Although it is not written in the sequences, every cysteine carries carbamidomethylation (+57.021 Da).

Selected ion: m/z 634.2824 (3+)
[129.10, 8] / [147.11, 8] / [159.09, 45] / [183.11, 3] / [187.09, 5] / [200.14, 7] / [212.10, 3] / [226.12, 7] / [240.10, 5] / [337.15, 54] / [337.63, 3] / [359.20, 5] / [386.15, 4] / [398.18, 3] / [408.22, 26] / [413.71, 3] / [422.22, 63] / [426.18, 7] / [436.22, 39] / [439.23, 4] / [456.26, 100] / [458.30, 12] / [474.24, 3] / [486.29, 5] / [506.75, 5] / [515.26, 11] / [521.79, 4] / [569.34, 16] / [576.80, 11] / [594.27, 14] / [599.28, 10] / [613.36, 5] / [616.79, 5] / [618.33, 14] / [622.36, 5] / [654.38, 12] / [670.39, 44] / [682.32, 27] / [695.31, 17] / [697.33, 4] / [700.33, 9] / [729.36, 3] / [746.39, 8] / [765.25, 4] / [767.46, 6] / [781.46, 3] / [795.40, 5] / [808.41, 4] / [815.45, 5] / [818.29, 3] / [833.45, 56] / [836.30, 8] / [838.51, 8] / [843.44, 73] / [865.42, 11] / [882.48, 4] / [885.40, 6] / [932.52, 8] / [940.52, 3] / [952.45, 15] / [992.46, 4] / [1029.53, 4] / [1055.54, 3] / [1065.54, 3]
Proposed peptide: TCQGSCAALSGLTGCTTR
How sure: strong, 90%
Also possible: none found
Mods: only the fixed ones
Elemental formula: C72H125N25O29S3
Calculated monoisotopic mass: 1899.8237 Da
Precursor error: +0.9 ppm
Bonds covered: 5 of 17
Protein: IgGFc-binding protein (FCGBP, Q9Y6R7)
Position in protein: 5133-5150
Organism: Homo sapiens
Order not fixed by the main ion series: T1-A8, G11-L12, G14-R18
Marked peaks:
[129.10, 8] (?) / [147.11, 8] (?) / [159.09, 45] (?) / [183.11, 3] (?) / [187.09, 5] (?) / [200.14, 7] (?) / [212.10, 3] (?) / [226.12, 7] (?) / [240.10, 5] (?) / [337.15, 54] (?) / [337.63, 3] (?) / [359.20, 5] (y3-H2O) / [386.15, 4] (?) / [398.18, 3] (?) / [408.22, 26] (?) / [413.71, 3] (?) / [422.22, 63] (?) / [426.18, 7] (?) / [436.22, 39] (?) / [439.23, 4] (?) / [456.26, 100] (?) / [458.30, 12] (?) / [474.24, 3] (?) / [486.29, 5] (?) / [506.75, 5] (?) / [515.26, 11] (?) / [521.79, 4] (?) / [569.34, 16] (?) / [576.80, 11] (?) / [594.27, 14] (y5) / [599.28, 10] (?) / [613.36, 5] (?) / [616.79, 5] (?) / [618.33, 14] (?) / [622.36, 5] (?) / [654.38, 12] (?) / [670.39, 44] (?) / [682.32, 27] (?) / [695.31, 17] (y6) / [697.33, 4] (?) / [700.33, 9] (?) / [729.36, 3] (?) / [746.39, 8] (?) / [765.25, 4] (?) / [767.46, 6] (?) / [781.46, 3] (?) / [795.40, 5] (?) / [808.41, 4] (?) / [815.45, 5] (?) / [818.29, 3] (b8-H2O) / [833.45, 56] (?) / [836.30, 8] (b8) / [838.51, 8] (?) / [843.44, 73] (?) / [865.42, 11] (y8) / [882.48, 4] (?) / [885.40, 6] (?) / [932.52, 8] (?) / [940.52, 3] (?) / [952.45, 15] (y9) / [992.46, 4] (?) / [1029.53, 4] (?) / [1055.54, 3] (?) / [1065.54, 3] (y10)

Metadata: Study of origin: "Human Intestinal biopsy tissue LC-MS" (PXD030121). Taxonomy: Homo sapiens. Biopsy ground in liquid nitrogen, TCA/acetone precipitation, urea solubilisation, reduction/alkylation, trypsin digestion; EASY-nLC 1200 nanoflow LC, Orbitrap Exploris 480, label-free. The sample: material: colon biopsy tissue; clinical group: severe ulcerative colitis; treatment: none (no infliximab history). The peptides result from digestion with trypsin. These are HCD spectra acquired on Orbitrap Exploris 480.